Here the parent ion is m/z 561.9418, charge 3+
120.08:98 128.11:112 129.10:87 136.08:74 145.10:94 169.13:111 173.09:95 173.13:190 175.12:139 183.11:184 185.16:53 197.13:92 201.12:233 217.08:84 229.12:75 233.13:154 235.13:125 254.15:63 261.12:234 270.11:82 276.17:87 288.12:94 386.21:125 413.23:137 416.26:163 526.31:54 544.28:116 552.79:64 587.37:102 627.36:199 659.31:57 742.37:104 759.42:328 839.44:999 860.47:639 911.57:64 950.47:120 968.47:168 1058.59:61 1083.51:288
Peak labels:
immonium F	120.08
immonium Y	136.08
y1	175.12
y4-H2O²⁺	235.13
b2	276.17
y3	386.21
y5	544.28
y6	659.31
Peptide: FKLEYTNEDGTPNR, probability 90%
Precursor error: +8.0 ppm; Matched intensity: 13%; Bond coverage: 5 of 13

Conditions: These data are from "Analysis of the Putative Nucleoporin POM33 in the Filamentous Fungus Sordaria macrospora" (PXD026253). Sample species: Sordaria macrospora. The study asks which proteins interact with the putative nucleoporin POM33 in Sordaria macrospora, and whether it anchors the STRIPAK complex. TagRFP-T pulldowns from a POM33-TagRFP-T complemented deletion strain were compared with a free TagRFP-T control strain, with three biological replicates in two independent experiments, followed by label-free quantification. Conditions of this sample: material: mycelium; medium: biomalt maize medium (BMM), liquid; time: 3 days growth; extract: anti-TagRFP-T pulldown, in-gel tryptic digest. Peptides were generated by digestion with trypsin. The spectra were recorded on Q Exactive HF. These are deconvoluted peaks, so an ion of higher charge, the precursor included, can appear at its 1+ m/z.